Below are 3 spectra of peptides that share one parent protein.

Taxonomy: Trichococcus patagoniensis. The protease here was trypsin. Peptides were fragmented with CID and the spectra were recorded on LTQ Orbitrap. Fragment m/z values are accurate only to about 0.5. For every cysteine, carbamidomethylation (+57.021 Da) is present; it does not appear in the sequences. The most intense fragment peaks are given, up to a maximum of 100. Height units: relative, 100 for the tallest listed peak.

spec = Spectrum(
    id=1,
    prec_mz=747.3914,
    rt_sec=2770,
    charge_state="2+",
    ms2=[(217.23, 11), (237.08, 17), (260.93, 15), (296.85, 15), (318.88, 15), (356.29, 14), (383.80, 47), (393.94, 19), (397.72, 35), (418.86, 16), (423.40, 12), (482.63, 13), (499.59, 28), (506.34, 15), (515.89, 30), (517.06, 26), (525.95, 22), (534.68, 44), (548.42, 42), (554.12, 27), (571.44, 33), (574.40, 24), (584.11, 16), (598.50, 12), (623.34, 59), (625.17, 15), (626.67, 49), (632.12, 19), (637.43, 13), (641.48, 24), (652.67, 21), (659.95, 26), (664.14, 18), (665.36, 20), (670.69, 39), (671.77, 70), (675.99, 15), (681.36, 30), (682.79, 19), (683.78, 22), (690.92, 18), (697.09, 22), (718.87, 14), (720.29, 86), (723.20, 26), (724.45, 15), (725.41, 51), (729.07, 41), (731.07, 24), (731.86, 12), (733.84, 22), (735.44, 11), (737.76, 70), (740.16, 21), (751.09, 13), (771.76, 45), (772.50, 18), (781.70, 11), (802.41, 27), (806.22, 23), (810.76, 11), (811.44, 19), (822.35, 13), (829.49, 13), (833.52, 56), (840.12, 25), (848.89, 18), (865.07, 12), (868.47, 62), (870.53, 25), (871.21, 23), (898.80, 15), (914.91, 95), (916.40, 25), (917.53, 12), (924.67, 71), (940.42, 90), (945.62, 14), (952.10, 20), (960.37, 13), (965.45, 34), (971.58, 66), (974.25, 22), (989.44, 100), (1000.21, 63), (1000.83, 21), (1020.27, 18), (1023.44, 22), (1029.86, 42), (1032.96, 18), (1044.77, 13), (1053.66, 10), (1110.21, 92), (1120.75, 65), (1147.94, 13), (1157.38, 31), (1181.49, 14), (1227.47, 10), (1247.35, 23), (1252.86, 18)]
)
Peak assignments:
623.34  y5
940.42  y8 +EGM
1110.21  y10 +GL
1181.49  y11 +A
626.67  y12^2+ +A
383.80  b5
554.12  b7 +GL
740.16  b9 +EG
871.21  b10 +M
1000.21  b11 +E
Proposed sequence: AAVAAGLEGMESIFK
Reliability: 99%

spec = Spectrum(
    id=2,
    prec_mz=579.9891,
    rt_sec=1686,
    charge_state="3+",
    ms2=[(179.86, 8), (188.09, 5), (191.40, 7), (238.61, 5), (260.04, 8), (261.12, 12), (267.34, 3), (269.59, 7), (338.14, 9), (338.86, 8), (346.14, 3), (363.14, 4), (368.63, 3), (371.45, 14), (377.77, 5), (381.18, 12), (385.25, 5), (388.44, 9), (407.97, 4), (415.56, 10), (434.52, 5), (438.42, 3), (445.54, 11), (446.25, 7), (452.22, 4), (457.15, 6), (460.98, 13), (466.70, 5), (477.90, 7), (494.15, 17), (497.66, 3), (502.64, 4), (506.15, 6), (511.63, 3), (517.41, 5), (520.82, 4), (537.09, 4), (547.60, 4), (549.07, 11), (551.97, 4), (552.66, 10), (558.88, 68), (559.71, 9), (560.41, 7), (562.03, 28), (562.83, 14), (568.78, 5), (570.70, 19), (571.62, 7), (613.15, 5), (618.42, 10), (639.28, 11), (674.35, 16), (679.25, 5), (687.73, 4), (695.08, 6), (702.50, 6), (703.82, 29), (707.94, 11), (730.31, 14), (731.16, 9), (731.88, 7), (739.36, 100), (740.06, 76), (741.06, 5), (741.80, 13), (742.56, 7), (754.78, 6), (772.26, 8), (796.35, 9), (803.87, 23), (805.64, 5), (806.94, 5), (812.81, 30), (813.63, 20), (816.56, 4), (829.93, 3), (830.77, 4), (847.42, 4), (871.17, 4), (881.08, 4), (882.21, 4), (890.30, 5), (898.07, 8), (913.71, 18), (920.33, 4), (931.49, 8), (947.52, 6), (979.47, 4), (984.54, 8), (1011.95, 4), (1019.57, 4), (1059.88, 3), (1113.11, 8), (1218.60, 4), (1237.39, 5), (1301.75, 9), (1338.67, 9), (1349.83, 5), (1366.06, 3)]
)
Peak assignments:
260.04  y2 +IK
415.56  y7^2+
931.49  y8 +T
639.28  y11^2+ +FAK
703.82  y12^2+ +E
739.36  y13^2+ +A
812.81  y14^2+ +M(ox)
261.12  b2 +IM(ox)
460.98  b4 +AE
679.25  b6 +FA
979.47  b9 +KTA
1349.83  b12 +EKL
740.06  b13^2+ +E
796.35  b14^2+ +I
Proposed sequence: IM(ox)AEFAKTAEKLEIK
Reliability: 99%

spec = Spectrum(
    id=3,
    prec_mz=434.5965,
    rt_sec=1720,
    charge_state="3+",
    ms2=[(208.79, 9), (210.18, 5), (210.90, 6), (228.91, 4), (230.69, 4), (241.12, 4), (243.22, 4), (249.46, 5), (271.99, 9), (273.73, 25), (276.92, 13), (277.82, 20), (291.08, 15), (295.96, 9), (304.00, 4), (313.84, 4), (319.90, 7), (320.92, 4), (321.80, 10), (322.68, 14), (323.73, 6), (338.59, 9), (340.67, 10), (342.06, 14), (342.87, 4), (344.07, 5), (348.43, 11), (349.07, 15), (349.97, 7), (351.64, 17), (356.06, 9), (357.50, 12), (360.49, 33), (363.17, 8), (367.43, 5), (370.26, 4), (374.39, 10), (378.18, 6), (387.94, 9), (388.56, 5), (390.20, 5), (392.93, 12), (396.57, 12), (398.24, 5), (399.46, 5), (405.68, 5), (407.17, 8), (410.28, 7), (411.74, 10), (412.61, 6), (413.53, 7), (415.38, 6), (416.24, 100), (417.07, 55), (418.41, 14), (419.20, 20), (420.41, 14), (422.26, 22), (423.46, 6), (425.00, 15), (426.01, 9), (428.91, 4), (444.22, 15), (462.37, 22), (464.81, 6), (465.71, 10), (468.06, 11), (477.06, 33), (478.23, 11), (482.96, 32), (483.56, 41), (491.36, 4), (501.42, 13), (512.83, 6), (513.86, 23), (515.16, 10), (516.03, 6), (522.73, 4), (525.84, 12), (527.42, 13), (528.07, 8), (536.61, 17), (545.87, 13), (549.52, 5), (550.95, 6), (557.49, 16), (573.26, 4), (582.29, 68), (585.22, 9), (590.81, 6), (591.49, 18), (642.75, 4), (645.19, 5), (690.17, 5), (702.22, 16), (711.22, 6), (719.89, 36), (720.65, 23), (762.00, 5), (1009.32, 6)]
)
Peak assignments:
349.07  y3 +TTK
462.37  y4 +L
591.49  y5 +E
360.49  y6^2+ +E
410.28  y7^2+ +V
370.26  b3 +KQL
483.56  b4 +L
582.29  b5 +V
477.06  b8^2+ +EEL
444.22  y4-18
Proposed sequence: KQLLVEELTTK
Reliability: 99%

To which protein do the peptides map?
Large ribosomal subunit protein uL10 (rplJ, A0A2T5IJD6).

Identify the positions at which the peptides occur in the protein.
KQLLVEELTTK (9-19), AAVAAGLEGMESIFK (64-78), IMAEFAKTAEKLEIK (96-110).

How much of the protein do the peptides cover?
41 of the 166 residues, or 25%.